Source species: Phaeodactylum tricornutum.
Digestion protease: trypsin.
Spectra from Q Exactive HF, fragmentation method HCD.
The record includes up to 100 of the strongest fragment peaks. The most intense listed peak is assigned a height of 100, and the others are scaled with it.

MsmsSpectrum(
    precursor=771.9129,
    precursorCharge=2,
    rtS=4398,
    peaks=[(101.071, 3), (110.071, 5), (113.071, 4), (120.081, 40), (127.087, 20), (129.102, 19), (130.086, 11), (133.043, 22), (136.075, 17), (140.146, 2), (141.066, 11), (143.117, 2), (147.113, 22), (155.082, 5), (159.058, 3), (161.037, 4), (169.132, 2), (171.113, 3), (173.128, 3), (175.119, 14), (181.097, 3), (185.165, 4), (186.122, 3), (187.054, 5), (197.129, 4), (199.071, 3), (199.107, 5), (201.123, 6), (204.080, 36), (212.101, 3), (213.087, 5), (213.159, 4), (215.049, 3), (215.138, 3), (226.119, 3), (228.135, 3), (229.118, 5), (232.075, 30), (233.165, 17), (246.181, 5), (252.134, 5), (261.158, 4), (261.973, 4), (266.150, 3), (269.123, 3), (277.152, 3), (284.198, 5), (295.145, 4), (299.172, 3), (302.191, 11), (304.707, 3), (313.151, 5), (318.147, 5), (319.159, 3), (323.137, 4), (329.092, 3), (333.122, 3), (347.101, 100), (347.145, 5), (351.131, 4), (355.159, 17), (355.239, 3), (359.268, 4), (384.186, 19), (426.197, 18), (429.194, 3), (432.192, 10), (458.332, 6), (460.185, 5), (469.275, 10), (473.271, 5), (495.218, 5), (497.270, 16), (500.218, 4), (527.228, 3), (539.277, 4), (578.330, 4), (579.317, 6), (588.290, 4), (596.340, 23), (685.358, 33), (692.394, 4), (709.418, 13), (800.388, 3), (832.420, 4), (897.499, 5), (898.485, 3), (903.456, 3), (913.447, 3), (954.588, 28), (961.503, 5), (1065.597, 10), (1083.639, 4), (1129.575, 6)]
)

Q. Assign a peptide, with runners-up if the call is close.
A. C(+57.02)ADLEPTNALVLVK, probability 99%

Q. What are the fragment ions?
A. y1-H2O (129.102), y1-NH3 (130.086), a1 (133.043), y1 (147.113), a2 (204.080), b2 (232.075), y2 (246.181), internal ALV (284.198), internal NAL (299.172), internal PTN (313.151), b3-H2O (329.092), b3 (347.101), y3 (359.268), internal PTNA (384.186), internal ADLE (429.194), a4 (432.192), y4 (458.332), b4 (460.185), internal PTNAL (497.270), internal PTNALV (596.340), y9 (954.588), y10 (1083.639)

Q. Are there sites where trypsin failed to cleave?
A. No, none.

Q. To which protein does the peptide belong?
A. Ancillary SecYEG translocon subunit/Cell division coordinator CpoB TPR domain-containing protein (PTTT1_LOCUS40131, A0A8J9SBI4), residues 271 to 284.